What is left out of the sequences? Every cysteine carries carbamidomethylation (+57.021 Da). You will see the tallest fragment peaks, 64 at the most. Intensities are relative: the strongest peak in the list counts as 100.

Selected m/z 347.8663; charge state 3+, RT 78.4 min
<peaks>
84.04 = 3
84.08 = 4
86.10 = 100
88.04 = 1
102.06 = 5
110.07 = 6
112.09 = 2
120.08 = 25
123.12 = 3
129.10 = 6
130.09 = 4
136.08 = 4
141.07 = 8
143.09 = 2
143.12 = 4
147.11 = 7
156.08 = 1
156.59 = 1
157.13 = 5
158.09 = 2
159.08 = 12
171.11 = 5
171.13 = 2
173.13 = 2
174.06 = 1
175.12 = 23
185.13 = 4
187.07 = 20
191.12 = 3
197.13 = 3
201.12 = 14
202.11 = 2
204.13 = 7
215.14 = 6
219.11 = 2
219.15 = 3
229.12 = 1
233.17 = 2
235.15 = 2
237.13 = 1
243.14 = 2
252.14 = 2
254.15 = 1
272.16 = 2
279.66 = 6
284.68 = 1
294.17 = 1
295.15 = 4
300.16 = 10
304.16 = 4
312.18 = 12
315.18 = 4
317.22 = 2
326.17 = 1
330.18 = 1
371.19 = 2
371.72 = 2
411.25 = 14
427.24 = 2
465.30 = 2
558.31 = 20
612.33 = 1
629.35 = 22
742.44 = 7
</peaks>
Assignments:
175.12	y1 +R
312.18	y2 +H
156.59	y2(2+)
411.25	y3 +V
558.31	y4 +F
279.66	y4(2+)
629.35	y5 +A
315.18	y5(2+)
742.44	y6 +L
371.72	y6(2+)
171.11	b2 +LG
300.16	b3 +E
158.09	y1-17
294.17	y2-18
295.15	y2-17
612.33	y5-17
427.24	y7-18(2+)
143.12	a2
272.16	a3
157.13	internal-LA-28
159.08	internal-GE-28
185.13	internal-LA
187.07	internal-GE
191.12	internal-AF-28
215.14	internal-EL-28
219.11	internal-AF
237.13	internal-VH
243.14	internal-EL
371.19	internal-GELA
84.04	imm. E-18
86.10	imm. L/I
102.06	imm. E
110.07	imm. H
112.09	imm. R-17
120.08	imm. F
Proposed peptide: LGELAFVHR (confidence 99%)
Formula: C48H76N14O12
Theoretical neutral mass: 1040.5767 Da
Error: +0.3 ppm
Intensity explained: 78%
Backbone bonds with an ion: 7 of 8
Source protein: Mitochondrial Ribosomal Protein, Small (mrps-30, O61818)
Protein's organism: Caenorhabditis elegans

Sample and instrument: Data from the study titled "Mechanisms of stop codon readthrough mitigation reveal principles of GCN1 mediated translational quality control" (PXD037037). The study's record names Caenorhabditis elegans and Homo sapiens. Proteins were digested with trypsin. Fragmentation by HCD; spectra measured on Q Exactive HF.